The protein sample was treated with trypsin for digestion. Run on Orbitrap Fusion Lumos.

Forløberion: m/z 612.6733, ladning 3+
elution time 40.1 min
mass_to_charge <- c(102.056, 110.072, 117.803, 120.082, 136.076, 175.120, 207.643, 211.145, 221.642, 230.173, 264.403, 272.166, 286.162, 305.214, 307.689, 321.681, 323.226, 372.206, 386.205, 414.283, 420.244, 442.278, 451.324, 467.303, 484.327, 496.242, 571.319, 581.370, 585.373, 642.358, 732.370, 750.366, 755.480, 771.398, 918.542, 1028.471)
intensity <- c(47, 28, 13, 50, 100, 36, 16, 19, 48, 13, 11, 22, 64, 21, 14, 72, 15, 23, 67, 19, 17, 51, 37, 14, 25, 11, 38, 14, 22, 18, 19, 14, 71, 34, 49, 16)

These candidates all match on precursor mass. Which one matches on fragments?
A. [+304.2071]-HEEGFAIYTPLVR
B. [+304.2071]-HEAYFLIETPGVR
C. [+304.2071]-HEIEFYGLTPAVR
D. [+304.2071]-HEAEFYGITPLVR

D

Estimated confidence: 99%
Peaks accounted for: imm. E (102.056), imm. H (110.072), imm. F (120.082), imm. Y (136.076), y1 (175.120), internal PL (211.145), b1^2 (221.642), b2^2 (286.162), intact tag (305.214), b3^2 (321.681), b4^2 (386.205), a1 (414.283), b1 (442.278), y4-17 (467.303), y4 (484.327), b2 (571.319), y5 (585.373), b3 (642.358), y7 (755.480), b4 (771.398), y8 (918.542)